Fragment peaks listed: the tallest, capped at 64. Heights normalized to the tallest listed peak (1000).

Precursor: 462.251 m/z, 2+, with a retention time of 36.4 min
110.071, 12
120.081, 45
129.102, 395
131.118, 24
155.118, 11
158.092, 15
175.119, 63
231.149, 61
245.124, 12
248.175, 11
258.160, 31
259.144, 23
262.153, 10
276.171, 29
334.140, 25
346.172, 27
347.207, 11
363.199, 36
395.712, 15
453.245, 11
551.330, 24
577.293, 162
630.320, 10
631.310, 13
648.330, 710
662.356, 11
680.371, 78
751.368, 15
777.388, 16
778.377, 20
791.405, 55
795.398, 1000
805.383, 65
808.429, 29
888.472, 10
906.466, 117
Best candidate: KFADVTSR - 0.99
Mods: none | Theoretical neutral mass: 922.4872 Da | Explained intensity: 72% | Neutral mass: 922.487 Da | Order not shown by the fragments: D4-V5
Matched peaks:
795.398 y7
648.330 y6
577.293 y5
175.119 y1
120.081 immonium F
363.199 y3
258.160 b2-H2O
276.171 b2
346.172 y3-NH3
334.140 int. FAD
259.144 b2-NH3
778.377 y7-NH3
777.388 y7-H2O
158.092 y1-NH3
631.310 y6-NH3
245.124 y2-NH3
453.245 parent-H2O++
347.207 b3
248.175 a2
662.356 b6
630.320 y6-H2O
262.153 y2

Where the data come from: Digestion of the proteins employed trypsin. Acquisition instrument: Orbitrap Exploris 480.